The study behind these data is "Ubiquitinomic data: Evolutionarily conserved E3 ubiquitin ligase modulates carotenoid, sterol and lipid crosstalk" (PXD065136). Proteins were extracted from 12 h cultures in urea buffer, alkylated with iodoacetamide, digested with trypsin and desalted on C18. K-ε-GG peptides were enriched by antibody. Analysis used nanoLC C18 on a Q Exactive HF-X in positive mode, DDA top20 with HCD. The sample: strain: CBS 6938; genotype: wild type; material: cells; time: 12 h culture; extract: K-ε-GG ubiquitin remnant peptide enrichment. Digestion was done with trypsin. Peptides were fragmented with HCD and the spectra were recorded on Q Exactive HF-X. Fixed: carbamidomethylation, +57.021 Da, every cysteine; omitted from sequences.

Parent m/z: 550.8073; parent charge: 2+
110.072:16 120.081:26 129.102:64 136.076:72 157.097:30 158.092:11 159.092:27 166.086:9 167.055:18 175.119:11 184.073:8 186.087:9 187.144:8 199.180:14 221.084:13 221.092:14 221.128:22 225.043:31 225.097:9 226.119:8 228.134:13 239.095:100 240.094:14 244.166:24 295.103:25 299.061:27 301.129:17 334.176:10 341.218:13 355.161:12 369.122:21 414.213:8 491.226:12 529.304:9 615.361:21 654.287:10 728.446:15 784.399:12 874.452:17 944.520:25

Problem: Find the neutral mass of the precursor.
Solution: It is 1099.600 Da, since (m/z − 1.00728) × 2 gives that value.

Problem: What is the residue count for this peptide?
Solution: Its length is 9 residues.

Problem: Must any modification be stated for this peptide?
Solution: Yes. Present: carbamylation on the N-terminus.

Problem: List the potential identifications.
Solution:
#1 (+43.01)-ISELGWKPK (prob. 85%)

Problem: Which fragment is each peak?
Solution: y(2) (244.166) | y(5) (615.361) | y(6) (728.446) | y(8) (944.520) | b(1) (157.097) | b(2)-H2O (226.119) | b(3)-H2O (355.161) | a(1) (129.102) | immonium W (159.092)

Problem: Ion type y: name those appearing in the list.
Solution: y2, y5, y6 and y8.

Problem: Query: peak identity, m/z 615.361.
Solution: m/z 615.361 is labelled y(5), which refers to the last 5 residues (GWKPK), charge 1+.